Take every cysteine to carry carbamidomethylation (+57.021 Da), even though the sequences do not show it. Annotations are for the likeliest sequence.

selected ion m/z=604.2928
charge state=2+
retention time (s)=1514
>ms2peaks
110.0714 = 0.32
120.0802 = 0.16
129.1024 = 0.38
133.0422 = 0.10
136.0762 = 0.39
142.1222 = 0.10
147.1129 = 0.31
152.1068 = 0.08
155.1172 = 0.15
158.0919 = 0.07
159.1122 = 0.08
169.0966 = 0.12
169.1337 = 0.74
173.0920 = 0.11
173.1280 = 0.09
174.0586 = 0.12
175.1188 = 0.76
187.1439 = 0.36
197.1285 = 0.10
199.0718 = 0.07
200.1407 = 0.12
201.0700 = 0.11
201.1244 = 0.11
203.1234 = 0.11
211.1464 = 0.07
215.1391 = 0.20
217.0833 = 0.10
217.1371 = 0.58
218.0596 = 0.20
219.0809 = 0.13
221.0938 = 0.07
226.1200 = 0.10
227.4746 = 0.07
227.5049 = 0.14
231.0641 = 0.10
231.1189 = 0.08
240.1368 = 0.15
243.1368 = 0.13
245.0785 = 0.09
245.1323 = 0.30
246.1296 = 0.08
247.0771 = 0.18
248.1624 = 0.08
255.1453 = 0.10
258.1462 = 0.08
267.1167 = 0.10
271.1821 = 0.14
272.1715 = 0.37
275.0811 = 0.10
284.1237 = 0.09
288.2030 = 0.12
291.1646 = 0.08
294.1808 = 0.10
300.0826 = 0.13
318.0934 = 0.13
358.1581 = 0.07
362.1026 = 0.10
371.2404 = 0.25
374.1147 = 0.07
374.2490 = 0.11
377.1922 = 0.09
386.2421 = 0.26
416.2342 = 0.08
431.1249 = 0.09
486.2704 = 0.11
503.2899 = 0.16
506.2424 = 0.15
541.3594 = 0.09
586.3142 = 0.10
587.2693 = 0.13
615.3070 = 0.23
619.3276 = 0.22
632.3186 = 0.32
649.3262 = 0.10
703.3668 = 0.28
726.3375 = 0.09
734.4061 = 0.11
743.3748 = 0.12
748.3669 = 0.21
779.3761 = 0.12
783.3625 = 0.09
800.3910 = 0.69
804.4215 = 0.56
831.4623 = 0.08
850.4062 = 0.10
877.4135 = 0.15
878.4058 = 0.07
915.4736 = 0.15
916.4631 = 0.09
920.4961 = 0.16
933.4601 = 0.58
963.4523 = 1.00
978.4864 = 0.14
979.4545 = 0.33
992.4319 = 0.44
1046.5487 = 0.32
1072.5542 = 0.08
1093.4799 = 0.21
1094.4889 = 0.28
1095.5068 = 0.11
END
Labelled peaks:
175.1188 → y1
272.1715 → y2
371.2404 → y3
486.2704 → y4
615.3070 → y5
743.3748 → y6
800.3910 → y7
963.4523 → y8
1094.4889 → y9
245.1323 → b2
158.0919 → y1-NH3
255.1453 → y2-NH3
726.3375 → y6-NH3
783.3625 → y7-NH3
217.1371 → a2
136.0762 → imm Y
Likeliest peptide: LMYGQEDVPR
Assignment confidence: firm, 99%
Modifications: none
Elemental formula: C52H82N14O17S
Calculated monoisotopic mass: 1206.5703 Da
Mass error: +0.6 ppm
Intensity explained: 29%
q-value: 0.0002
From protein: Large ribosomal subunit protein mL45 (MRPL45, Q3T142)
Precursor neutral mass: 1206.571 Da
Residues the ladder does not order: none
Likely co-fragmented peptide: LTDEEIEMAR, 2+, precursor 603.79. Ions: b2 215.1391, y4 506.2424, y5 619.3276, y6 748.3669, y7 877.4135, y8 992.4319, y9 1093.4799

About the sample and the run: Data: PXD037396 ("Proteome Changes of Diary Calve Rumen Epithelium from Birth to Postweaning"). Sampled organism(s): Bos taurus. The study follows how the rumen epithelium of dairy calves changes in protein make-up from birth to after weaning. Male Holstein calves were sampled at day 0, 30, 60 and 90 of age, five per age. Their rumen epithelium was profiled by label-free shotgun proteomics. Sample conditions: strain: Holstein; material: rumen epithelium. Protease for the digest: trypsin. Acquisition: HCD on Q Exactive HF.